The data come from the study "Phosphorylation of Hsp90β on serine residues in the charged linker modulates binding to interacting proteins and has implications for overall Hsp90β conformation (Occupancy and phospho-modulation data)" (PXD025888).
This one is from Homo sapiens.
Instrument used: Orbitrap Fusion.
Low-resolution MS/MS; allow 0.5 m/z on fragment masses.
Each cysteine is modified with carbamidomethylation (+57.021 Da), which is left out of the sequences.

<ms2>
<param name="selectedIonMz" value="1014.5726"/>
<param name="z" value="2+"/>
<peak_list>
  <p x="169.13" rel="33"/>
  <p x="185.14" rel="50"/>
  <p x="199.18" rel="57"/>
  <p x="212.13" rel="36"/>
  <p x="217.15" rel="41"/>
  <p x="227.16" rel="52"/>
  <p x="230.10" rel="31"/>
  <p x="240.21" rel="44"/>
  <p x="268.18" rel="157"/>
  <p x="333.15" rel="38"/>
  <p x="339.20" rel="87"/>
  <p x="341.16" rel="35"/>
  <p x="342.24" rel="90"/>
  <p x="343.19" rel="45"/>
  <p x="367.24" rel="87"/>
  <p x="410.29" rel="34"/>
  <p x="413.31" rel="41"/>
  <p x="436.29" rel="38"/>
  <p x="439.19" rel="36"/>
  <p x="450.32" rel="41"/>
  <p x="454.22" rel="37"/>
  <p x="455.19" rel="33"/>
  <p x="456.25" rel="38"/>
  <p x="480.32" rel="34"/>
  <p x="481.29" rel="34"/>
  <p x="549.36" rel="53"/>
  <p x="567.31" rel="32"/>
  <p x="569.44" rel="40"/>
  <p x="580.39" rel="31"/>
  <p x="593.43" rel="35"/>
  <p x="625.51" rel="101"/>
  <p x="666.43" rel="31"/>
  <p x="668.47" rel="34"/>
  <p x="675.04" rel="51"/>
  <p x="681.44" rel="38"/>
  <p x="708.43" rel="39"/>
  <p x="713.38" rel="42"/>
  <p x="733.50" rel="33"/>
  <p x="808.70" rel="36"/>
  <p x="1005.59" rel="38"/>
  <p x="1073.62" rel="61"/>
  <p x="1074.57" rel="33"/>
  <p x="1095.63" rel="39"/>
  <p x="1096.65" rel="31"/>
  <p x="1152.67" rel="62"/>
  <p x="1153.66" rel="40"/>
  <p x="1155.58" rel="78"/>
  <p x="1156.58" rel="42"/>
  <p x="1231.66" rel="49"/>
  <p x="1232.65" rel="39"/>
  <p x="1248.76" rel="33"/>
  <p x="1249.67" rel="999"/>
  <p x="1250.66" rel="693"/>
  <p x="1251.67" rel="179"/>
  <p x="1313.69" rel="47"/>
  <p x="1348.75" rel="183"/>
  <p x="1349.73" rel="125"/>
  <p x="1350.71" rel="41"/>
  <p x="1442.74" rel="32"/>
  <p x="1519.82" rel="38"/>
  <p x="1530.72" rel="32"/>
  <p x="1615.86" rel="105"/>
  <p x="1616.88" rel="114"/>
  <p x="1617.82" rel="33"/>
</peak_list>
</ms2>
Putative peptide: LLDAPGIVPGPNSEVGTILR[Label:13C(6)15N(4)]
Match confidence: 99%
Cleavages seen: 12 of 19; Organism: Homo sapiens; Observed mass: 2027.131 Da; Order taken from the database: P5-G6, P11-E14, G16-T17
Fragment assignments: y1 185.14, a2 199.18, b2 227.16, b3 342.24, b4 413.31, b6-H2O 549.36, b6 567.31, y5 569.44, y12++ 625.51, y6 668.47, y13++ 675.04, prec-H2O++ 1005.59, y10 1095.63, y10 13C 1096.65, y11 1152.67, y11 13C 1153.66, y12 1249.67, y12 13C 1250.66, y13 1348.75, y13 13C 1349.73, b15-NH3 1442.74, y16 1615.86, y16 13C 1616.88, b17 1617.82